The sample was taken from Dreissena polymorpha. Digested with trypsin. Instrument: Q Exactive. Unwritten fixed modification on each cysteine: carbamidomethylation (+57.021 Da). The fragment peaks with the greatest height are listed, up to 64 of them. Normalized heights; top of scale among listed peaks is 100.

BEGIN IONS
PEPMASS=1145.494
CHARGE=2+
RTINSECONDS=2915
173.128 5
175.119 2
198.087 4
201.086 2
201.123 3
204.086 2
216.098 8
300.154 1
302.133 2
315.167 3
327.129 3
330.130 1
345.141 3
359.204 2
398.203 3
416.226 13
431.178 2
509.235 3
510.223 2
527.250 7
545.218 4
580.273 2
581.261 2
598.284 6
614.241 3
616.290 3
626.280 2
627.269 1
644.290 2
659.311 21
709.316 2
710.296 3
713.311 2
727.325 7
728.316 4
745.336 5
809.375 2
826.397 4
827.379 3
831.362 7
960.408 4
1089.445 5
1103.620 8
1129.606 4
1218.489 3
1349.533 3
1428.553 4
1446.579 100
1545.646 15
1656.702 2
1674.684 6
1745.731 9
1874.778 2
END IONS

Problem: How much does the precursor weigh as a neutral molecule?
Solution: 2288.973 Da, from (m/z − 1.00728) × 2.

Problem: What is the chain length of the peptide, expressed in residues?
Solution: It has 22 residues.

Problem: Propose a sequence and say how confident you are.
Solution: SINTEAEVPMEEEGDGGEGPSR, 0.99

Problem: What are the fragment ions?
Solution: y1 +R at 175.119, y3 +PS at 359.204, y4 +G at 416.226, y7 +GGE at 659.311, y9 +GD at 831.362, y10 +E at 960.408, y11 +E at 1089.445, y12 +E at 1218.489, y13 +M at 1349.533, y14 +P at 1446.579, y15 +V at 1545.646, y16 +E at 1674.684, b2 +SI at 201.123, b3 +N at 315.167, b6 +TEA at 616.290, b7 +E at 745.336, b17 at 1745.731, b18 +E at 1874.778, y14-H2O at 1428.553, b4-H2O at 398.203, b5-H2O at 527.250, b6-H2O at 598.284, b7-H2O at 727.325, b7-NH3 at 728.316, b8-H2O at 826.397, b8-NH3 at 827.379, a2 at 173.128, int(NT-H2O) at 198.087, int(EA) at 201.086, int(NT) at 216.098, int(AEV) at 300.154, int(TEA) at 302.133, int(NTE-H2O) at 327.129, int(EAE) at 330.130, int(NTE) at 345.141, int(TEAE) at 431.178

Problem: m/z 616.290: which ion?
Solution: The ion at m/z 616.290 is b6, corresponding to the first 6 residues (SINTEA), charge 1+.

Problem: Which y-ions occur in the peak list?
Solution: y1, y3, y4, y7, y9, y10, y11, y12, y13, y14, y15 and y16.

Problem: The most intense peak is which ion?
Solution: m/z 1446.579, ion y14, the last 14 residues (PMEEEGDGGEGPSR), charge 1+.